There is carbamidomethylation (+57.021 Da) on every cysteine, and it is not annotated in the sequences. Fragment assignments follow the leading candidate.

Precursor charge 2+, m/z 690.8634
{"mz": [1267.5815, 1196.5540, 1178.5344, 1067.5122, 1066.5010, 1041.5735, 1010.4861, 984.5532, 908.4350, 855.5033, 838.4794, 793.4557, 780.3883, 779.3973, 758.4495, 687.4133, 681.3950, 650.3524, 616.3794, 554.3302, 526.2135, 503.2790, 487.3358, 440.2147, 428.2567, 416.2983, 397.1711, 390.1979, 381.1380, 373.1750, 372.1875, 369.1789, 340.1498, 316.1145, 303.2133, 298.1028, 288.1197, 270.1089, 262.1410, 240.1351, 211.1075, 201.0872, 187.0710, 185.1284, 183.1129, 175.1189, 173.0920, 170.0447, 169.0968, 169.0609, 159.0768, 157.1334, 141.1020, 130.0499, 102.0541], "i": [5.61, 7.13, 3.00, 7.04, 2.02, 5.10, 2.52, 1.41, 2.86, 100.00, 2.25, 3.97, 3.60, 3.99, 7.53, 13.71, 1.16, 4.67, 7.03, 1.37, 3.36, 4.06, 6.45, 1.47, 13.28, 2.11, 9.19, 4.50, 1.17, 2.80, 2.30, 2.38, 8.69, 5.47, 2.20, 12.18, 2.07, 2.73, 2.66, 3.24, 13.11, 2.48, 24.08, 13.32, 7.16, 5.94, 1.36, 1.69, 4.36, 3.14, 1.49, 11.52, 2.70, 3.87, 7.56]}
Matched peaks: y1 = 175.1189, y2 = 303.2133, y3 = 416.2983, y4 = 487.3358, y5 = 616.3794, y6 = 687.4133, y7 = 758.4495, y8 = 855.5033, y8^2+ = 428.2567, y9 = 984.5532, y10 = 1041.5735, b2 = 211.1075, b3 = 340.1498, b4 = 397.1711, b5 = 526.2135, y8-NH3 = 838.4794, a2 = 183.1129, a4 = 369.1789, internal PA-CO = 141.1020, internal EG-CO = 159.0768, internal EG-H2O = 169.0609, internal PA = 169.0968, internal AE-CO = 173.0920, internal EG = 187.0710, internal AE = 201.0872, internal PAA = 240.1351, internal EGE-H2O = 298.1028, internal EGE = 316.1145, internal PAAEA = 440.2147, imm. E = 102.0541
Top candidate: (pyro)-QVEGEPAAEALKR (99%)
Chemical formula: C59H97N17O21; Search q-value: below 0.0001; Source protein: Uncharacterized protein (SMACR_04977, A0A8S8ZDE1); Protein's organism: Sordaria macrospora; Precursor neutral mass: 1379.712 Da; Order not fixed by the main ion series: Q1-V2
Further peaks fit a co-eluting peptide: IAEGTEEFIQDK (2+), giving b2 = 185.1284, y2 = 262.1410, y3 = 390.1979, y4 = 503.2790, y5 = 650.3524, y6 = 779.3973, y7 = 908.4350, y9 = 1066.5010

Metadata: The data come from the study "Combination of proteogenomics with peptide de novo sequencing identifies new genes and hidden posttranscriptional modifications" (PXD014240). The sample was obtained from Sordaria macrospora. Sample conditions: strain: R19027 (wild type); genotype: wild type; genome: PRJNA391581; material: mycelium; time: 7 days; medium: BMM liquid medium; method: trypsin digestion, pH 8. Enzyme: trypsin.